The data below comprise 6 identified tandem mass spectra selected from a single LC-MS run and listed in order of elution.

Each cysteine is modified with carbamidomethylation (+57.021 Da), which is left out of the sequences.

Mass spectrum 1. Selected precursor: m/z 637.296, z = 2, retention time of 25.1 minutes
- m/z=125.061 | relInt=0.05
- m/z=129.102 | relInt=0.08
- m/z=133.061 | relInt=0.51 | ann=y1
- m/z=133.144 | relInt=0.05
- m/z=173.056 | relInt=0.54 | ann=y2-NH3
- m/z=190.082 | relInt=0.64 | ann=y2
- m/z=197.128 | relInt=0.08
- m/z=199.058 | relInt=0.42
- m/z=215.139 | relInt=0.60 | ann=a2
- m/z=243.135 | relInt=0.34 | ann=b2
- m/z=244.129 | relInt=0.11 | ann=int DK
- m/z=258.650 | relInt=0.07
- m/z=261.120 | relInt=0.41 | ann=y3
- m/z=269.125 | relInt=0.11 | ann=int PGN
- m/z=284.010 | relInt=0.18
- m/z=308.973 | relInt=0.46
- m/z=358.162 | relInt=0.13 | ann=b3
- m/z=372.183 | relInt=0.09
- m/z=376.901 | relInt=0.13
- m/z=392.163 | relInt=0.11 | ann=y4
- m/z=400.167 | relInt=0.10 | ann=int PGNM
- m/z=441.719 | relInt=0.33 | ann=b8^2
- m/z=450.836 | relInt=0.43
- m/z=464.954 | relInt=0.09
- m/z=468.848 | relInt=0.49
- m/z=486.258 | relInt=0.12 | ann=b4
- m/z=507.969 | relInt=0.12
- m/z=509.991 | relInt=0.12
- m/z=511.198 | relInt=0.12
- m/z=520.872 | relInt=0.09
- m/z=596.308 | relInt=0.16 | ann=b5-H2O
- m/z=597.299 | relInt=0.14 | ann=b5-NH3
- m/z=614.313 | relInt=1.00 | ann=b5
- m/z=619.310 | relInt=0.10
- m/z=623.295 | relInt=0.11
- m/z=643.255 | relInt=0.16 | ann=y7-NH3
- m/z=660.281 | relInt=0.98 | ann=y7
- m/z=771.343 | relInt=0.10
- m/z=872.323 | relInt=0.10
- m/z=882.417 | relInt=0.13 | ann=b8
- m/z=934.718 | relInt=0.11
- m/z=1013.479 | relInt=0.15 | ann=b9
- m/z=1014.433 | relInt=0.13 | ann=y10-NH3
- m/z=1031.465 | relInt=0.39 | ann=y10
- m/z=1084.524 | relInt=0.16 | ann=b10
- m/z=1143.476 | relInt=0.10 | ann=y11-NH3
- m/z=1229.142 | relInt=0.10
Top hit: LEDKQPGNMAGN (prob. 0.99)

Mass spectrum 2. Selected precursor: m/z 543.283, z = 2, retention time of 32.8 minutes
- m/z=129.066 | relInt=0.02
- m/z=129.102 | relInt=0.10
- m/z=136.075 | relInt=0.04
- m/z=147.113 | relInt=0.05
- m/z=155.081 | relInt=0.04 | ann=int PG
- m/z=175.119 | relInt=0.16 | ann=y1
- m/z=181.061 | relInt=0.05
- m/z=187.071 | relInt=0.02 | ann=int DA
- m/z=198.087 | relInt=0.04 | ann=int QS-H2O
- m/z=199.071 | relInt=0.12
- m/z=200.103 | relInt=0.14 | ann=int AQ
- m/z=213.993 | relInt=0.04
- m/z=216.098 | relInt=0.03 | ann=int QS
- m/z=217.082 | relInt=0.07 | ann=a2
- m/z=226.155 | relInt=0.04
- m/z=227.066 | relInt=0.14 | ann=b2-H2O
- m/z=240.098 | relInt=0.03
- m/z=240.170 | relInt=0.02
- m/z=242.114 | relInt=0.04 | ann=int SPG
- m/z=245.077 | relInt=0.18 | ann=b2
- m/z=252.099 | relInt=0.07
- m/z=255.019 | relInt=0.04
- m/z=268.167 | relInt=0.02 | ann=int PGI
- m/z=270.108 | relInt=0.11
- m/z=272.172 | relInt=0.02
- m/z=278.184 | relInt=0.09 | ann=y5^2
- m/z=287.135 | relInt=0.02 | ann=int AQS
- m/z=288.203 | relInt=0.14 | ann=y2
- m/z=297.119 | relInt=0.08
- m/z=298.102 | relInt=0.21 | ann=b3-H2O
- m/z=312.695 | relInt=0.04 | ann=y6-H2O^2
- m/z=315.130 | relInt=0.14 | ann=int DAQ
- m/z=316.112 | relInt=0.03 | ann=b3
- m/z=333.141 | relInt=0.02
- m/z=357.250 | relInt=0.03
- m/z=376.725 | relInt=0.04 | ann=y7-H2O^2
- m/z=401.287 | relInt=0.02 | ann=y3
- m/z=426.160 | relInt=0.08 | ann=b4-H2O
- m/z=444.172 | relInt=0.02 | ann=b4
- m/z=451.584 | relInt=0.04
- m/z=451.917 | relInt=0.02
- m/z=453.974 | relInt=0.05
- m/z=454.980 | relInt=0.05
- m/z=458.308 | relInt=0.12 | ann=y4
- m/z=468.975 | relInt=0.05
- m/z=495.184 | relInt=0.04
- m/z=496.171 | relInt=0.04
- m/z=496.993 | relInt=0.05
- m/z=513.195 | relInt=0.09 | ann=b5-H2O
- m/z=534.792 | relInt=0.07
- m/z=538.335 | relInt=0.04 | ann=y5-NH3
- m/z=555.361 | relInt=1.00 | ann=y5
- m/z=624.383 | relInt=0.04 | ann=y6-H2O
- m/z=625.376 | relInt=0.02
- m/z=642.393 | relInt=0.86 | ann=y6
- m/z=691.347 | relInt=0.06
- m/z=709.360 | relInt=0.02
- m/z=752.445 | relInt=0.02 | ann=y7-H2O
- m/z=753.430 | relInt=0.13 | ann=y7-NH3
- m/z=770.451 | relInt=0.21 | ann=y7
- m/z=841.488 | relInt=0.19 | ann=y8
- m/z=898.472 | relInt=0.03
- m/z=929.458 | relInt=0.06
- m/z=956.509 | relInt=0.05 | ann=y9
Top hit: Q(+0.98)DAQSPGILR (prob. 0.99)

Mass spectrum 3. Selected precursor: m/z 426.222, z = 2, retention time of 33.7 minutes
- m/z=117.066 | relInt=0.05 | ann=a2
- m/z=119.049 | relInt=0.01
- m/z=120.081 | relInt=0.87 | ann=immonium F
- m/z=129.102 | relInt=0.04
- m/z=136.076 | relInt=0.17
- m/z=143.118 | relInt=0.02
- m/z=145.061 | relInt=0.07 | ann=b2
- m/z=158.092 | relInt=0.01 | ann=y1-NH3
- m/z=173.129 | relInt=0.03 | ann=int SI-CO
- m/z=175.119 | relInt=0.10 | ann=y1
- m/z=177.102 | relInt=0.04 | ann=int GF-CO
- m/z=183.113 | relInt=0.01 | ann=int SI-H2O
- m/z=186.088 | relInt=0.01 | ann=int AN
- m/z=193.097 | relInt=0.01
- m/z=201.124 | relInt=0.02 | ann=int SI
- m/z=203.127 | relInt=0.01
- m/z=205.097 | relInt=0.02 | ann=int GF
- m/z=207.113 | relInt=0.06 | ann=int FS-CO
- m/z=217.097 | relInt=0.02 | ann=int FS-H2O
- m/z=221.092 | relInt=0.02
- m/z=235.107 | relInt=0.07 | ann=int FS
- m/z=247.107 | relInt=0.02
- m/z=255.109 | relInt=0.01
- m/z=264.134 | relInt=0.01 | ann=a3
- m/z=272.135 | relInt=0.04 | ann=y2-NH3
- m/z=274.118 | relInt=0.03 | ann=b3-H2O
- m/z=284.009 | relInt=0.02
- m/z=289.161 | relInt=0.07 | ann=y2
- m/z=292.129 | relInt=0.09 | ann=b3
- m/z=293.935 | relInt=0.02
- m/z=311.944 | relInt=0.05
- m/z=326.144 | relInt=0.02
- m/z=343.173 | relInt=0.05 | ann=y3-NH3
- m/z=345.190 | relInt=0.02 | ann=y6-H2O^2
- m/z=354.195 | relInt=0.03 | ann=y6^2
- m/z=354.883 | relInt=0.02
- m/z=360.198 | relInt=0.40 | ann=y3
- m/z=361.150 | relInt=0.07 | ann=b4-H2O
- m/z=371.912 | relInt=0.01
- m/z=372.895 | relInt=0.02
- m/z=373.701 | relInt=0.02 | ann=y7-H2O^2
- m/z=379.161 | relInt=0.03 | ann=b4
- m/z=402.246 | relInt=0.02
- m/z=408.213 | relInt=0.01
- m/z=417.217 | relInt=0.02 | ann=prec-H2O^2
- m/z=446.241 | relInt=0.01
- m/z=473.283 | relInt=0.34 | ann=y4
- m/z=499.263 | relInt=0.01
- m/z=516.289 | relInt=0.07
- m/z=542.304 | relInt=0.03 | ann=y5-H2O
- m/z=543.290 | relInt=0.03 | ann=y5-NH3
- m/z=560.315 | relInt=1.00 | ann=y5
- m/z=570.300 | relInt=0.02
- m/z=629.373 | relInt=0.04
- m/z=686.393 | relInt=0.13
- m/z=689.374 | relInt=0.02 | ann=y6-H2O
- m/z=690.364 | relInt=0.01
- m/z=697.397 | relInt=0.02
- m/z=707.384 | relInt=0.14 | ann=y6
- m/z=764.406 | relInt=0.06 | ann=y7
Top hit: SGFSIANR (prob. 0.99)

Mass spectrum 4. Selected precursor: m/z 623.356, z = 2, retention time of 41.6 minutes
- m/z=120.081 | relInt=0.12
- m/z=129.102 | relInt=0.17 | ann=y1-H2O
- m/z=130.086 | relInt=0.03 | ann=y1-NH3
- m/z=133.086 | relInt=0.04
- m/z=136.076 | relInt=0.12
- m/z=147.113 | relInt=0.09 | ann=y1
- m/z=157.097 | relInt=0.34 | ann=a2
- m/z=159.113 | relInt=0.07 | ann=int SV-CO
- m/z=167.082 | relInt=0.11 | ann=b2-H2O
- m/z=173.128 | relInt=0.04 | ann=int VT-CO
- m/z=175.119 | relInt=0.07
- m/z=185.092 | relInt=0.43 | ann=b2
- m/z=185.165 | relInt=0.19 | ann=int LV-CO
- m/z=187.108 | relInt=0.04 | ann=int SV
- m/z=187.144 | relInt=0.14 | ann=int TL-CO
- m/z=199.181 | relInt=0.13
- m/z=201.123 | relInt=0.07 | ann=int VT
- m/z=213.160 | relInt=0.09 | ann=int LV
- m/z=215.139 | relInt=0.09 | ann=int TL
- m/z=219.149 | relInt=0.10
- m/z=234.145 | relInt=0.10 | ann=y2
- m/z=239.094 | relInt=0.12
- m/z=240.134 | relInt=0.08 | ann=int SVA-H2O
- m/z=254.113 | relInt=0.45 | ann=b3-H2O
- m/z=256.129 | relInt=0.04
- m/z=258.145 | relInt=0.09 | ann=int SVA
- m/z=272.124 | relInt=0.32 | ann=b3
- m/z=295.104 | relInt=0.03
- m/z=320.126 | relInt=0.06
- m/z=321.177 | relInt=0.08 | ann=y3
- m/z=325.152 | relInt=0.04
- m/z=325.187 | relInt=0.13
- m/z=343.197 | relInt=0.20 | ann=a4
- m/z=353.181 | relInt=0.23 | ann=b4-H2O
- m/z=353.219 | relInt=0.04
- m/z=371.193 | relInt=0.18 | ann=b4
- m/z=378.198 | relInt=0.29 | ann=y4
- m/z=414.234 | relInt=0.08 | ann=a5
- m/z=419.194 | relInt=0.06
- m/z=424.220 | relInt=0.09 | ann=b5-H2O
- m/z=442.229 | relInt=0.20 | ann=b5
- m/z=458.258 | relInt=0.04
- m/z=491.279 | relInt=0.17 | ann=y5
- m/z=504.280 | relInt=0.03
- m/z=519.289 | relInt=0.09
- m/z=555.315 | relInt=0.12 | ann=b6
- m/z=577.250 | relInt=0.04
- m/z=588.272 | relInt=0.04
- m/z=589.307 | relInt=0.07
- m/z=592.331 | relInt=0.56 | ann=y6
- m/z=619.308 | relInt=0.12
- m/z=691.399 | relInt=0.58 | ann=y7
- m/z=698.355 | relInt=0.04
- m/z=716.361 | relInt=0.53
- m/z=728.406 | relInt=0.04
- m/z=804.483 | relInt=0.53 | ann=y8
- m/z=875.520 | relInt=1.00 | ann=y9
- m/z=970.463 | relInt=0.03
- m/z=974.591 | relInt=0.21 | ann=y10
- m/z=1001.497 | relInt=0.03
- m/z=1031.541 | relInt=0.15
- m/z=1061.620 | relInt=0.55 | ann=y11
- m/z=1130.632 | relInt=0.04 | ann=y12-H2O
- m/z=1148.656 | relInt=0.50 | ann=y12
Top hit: PSSVALVTLGSSK (prob. 0.99)

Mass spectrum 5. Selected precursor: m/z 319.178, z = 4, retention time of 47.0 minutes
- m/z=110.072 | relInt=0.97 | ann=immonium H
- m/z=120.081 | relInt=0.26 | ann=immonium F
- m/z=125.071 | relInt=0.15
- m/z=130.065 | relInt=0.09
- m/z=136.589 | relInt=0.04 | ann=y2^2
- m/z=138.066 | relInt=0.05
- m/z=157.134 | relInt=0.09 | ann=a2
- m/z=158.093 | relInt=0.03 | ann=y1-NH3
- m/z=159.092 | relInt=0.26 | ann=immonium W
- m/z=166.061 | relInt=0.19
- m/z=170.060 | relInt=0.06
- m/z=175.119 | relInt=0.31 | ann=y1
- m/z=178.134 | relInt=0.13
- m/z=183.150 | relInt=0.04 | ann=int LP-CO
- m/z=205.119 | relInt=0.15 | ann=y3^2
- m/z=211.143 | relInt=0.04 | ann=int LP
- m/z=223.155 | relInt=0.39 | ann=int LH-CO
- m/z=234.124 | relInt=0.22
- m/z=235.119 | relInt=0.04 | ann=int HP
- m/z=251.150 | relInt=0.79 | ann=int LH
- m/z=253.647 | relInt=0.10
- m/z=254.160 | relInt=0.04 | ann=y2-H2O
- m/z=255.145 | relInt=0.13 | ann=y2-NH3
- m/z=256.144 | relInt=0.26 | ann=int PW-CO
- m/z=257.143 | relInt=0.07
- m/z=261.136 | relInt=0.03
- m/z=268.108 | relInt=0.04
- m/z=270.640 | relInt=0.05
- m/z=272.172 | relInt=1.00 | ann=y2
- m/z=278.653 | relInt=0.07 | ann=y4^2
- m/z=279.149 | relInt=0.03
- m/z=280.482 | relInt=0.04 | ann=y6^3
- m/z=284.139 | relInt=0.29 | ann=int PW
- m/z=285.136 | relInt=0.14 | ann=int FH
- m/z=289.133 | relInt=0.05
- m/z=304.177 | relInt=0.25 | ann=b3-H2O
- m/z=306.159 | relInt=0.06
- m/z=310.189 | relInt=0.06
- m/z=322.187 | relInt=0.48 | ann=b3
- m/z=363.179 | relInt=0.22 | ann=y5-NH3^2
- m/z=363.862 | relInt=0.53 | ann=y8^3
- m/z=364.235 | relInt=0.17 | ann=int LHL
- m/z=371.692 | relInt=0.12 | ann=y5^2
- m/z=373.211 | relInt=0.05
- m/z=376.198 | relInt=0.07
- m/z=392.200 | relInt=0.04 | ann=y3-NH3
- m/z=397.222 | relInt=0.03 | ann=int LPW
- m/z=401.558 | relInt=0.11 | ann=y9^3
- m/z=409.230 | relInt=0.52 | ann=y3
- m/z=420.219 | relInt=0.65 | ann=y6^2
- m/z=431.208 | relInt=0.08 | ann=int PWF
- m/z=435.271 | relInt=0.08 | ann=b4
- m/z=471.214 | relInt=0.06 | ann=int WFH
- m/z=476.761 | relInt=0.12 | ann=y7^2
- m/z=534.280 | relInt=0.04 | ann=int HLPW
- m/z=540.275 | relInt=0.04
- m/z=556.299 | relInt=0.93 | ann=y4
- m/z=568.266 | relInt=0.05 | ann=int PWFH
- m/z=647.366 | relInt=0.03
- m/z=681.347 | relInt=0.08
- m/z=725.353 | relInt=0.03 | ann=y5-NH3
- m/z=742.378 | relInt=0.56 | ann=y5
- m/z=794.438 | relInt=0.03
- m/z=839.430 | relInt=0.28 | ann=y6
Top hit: ALHLPWFHPR (prob. 0.99)

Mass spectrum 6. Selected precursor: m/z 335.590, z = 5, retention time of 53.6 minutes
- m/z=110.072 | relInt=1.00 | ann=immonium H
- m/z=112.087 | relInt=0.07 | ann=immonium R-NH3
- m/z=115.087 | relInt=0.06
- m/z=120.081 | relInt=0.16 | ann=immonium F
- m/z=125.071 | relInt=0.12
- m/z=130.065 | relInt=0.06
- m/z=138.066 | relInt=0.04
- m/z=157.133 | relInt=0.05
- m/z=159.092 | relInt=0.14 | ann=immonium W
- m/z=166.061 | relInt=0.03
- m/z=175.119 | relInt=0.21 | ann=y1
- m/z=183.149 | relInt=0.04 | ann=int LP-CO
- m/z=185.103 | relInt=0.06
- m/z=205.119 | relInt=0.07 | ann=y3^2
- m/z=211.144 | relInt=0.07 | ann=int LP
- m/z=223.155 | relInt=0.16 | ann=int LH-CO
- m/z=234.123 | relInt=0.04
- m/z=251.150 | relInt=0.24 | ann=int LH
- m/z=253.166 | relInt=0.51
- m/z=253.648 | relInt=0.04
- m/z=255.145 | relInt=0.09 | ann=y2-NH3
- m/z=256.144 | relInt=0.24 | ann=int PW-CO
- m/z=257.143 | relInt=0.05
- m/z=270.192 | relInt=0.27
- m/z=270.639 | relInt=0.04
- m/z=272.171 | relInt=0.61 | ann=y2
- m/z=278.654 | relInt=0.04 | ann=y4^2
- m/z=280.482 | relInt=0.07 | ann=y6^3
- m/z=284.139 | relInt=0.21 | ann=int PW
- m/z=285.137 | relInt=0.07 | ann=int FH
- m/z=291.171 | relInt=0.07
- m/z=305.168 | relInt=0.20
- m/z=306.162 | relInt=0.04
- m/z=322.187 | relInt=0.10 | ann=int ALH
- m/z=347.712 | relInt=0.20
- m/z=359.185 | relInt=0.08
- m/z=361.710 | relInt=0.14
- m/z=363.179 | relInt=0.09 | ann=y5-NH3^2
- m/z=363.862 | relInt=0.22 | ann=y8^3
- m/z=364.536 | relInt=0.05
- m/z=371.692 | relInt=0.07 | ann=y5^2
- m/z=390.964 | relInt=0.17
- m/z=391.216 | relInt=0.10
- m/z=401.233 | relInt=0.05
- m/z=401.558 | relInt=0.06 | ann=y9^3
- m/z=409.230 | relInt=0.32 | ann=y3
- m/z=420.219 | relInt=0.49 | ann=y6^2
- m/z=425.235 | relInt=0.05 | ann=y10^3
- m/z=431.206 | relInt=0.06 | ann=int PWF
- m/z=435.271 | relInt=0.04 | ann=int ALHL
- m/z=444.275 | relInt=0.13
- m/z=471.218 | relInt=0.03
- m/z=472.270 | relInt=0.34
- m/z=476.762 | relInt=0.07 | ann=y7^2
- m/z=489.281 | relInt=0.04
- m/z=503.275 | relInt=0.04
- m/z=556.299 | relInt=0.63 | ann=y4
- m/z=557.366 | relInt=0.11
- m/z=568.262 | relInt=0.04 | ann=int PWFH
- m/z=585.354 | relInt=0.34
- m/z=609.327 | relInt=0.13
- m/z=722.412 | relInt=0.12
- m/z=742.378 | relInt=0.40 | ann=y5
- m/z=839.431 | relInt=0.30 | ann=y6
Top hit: (+42.01)-VKMALHLPWFHPR (prob. 0.90)

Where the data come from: Source organism: Homo sapiens. Dissociation method: HCD.